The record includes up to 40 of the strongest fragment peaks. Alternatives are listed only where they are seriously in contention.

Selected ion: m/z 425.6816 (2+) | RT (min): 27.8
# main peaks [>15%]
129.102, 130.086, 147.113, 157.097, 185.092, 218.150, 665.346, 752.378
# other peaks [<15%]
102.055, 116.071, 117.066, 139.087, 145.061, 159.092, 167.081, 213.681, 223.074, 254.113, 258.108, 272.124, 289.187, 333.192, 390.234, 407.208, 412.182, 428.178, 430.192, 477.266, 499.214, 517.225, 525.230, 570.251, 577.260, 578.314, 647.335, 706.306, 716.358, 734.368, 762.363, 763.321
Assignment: SGEEDWK 99%
PTMs: none
Calculated mass: 849.3505 Da
Mass error: -2.1 ppm
From protein: Supervillin (Svil, Q8K4L3)
Location: 1094-1100
Taxon: Mus musculus
Observed mass: 849.349 Da
Residues whose order the peaks leave open: E4-D5
Explained peaks: immonium E at 102.055, a(2)+ at 117.066, y(1)-H2O+ at 129.102, y(1)-NH3+ at 130.086, b(2)+ at 145.061, y(1)+ at 147.113, immonium W at 159.092, y(2)+ at 333.192, y(4)+ at 577.260, y(5)+ at 706.306, y(6)+ at 763.321

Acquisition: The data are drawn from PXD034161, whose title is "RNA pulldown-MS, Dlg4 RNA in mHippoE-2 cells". Sample origin: Mus musculus. Conditions of this sample: strain: mHippoE-2; material: hippocampal cell line lysate; extract: RNA pulldown, streptavidin-agarose, biotin elution. Enzyme used for proteolysis: trypsin. MS/MS acquired on Q Exactive HF.